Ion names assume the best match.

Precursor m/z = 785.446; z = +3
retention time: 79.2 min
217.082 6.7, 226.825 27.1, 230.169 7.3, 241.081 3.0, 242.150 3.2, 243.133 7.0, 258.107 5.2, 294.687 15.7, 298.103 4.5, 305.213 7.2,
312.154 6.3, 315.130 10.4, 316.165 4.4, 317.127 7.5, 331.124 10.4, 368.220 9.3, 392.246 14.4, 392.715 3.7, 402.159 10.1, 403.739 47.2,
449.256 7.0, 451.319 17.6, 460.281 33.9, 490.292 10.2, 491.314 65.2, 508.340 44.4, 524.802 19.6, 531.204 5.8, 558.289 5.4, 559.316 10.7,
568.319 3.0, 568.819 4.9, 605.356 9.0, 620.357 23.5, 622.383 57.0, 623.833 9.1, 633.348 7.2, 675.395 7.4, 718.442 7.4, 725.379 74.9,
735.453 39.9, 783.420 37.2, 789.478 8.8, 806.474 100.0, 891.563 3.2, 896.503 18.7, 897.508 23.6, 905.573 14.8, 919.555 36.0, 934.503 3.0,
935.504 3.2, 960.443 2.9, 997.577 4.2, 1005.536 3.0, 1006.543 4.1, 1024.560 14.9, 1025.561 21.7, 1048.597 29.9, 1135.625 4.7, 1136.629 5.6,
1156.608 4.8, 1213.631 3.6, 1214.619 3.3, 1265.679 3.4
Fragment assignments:
451.319	y1 +K[TMTpro]
508.340	y2 +G
622.383	y3 +N
905.573	y6 +VAL
392.246	b1 +[TMTpro]-S
491.314	b2 +V
806.474	b5 +PFA
919.555	b6 +L
1048.597	b7 +E
1135.625	b8 +S
605.356	y3-17
718.442	y4-17
789.478	y5-17
891.563	a6
242.150	internal AVA
315.130	internal ENA
316.165	internal PFA
331.124	internal SEN
402.159	internal SENA
558.289	internal PFALE
305.213	intact tag
1136.629	b8 M+1
Hits:
1. [TMTpro]-SVPFALESENAVALNGK[TMTpro]	secure
Modifications: a TMTpro tag on the N-terminus and a TMTpro tag on K17; Chemical formula: C93[13C]14H174N22[15N]4O32; Calculated monoisotopic mass: 2353.3139 Da; Intensity explained: 46%; Bonds covered: 10 of 16; From protein: Cell wall surface anchor family protein (Bd2872, Q6MJA9); Protein positions: 161-177; Residues whose order the peaks leave open: P3-A5, E9-A11, V12-L14

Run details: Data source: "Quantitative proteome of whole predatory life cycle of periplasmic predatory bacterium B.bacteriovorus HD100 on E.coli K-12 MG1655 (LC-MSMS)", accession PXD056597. Taxonomy: Bdellovibrio bacteriovorus HD100. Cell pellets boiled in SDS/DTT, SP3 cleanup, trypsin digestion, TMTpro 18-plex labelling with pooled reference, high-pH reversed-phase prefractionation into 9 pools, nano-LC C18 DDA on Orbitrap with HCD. Sample conditions: strain: HD100 and K-12 MG1655; material: cell pellet; genotype: wild type; medium: Ca/HEPES buffer. Digestion was done with trypsin. The instrument used was Orbitrap Fusion Lumos.